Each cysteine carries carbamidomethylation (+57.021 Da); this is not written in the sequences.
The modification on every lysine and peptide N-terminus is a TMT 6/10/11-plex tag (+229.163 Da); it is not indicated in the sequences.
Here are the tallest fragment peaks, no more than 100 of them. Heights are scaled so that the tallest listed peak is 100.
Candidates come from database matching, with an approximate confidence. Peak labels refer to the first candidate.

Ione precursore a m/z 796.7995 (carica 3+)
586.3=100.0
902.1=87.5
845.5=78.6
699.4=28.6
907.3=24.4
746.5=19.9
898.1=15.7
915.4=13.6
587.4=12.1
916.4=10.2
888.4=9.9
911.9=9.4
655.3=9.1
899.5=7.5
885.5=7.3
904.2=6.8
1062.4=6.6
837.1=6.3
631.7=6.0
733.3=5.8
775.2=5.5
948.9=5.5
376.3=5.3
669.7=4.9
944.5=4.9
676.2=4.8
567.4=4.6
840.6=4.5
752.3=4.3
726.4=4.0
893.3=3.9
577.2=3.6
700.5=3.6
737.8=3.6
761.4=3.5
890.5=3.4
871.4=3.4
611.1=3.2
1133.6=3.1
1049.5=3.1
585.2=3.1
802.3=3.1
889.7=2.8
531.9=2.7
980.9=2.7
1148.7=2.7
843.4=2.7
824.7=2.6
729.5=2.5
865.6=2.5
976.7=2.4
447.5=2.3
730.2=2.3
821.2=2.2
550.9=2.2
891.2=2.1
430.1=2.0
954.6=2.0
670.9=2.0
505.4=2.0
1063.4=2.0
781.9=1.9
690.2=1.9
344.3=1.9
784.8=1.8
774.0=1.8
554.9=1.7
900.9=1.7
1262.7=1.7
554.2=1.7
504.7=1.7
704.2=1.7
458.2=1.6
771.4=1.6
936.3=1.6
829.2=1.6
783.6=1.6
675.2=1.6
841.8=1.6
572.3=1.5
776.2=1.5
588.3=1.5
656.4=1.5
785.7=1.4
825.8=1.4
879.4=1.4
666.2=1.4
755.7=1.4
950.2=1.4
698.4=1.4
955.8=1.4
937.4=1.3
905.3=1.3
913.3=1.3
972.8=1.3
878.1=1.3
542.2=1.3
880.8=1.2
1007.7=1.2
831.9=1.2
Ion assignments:
* 376.3 = y1
* 567.4 = b8 2+
* 586.3 = y3
* 587.4 = y3 M+1
* 631.7 = b9 2+
* 655.3 = b4
* 656.4 = b4 M+1
* 699.4 = y4
* 700.5 = y4 M+1
* 746.5 = b11 2+
* 802.3 = b5
* 845.5 = b13 2+
* 902.1 = b14 2+
* 915.4 = b6
* 916.4 = b6 M+1
* 1133.6 = b8
Assignment: NPTLFIFAENDVVIPLK
Confidence: 0.99
Also possible: none close
PTMs: only the fixed ones
Precursor error: -4.3 ppm
Bonds covered: 9 of 16
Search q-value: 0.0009
Protein match: Carboxymethylenebutenolidase homolog (CMBL, Q96DG6)
Location: 169-185

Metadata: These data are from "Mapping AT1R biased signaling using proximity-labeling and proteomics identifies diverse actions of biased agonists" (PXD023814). Sample source (organism): Homo sapiens. The sample: material: cells (streptavidin-enriched proximity-labeled proteins); genotype: doxycycline-inducible AT1R-APEX overexpression; extract: biotin-streptavidin enrichment; method: TMT multiplexed labeling, Orbitrap. Proteins were cut into peptides with trypsin. Frag. method: CID. Fragment tolerance: 0.5 m/z.